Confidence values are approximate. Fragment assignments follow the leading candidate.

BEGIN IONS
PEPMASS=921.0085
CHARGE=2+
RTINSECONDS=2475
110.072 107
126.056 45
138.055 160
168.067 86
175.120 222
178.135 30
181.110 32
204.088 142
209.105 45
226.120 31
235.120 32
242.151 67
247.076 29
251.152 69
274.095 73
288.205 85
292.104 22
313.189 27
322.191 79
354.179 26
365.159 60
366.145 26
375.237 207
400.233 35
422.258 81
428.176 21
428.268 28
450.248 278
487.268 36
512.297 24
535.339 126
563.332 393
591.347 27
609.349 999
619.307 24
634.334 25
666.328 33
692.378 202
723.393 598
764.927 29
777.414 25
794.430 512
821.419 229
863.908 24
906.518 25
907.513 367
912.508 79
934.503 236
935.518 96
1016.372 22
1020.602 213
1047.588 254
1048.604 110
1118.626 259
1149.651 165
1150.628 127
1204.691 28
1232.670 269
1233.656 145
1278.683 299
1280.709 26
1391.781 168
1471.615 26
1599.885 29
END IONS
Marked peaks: 110.072 [imm. H], 175.120 [y(1)], 181.110 [internal-AH-CO], 209.105 [internal-AH], 235.120 [internal-PH], 242.151 [b(2)], 251.152 [internal-HL], 288.205 [y(2)], 313.189 [b(3)], 322.191 [internal-AHL], 375.237 [y(3)], 450.248 [b(4)], 512.297 [y(4)], 535.339 [a(5)], 563.332 [b(5)], 609.349 [y(5)], 692.378 [b(6)], 723.393 [y(6)], 764.927 [y(13)^2+], 777.414 [b(14)^2+], 794.430 [y(7)], 821.419 [b(7)], 907.513 [y(8)], 934.503 [b(8)], 1020.602 [y(9)], 1047.588 [b(9)], 1118.626 [b(10)], 1149.651 [y(10)], 1232.670 [b(11)], 1278.683 [y(11)], 1391.781 [y(12)]
Putative IDs:
1. LQAHLEQ(+0.98)LLANPHSLR (0.99)
Modified residues: deamidation on Q7
Molecular formula: C81H133N25O24
Calculated monoisotopic mass: 1839.9955 Da
Precursor error: +3.8 ppm
Intensity explained: 79%
Order not fixed by the main ion series: L1-Q2

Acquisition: Biological source: Homo sapiens. Peptides were generated by digestion with trypsin. MS2 fragmentation method: HCD.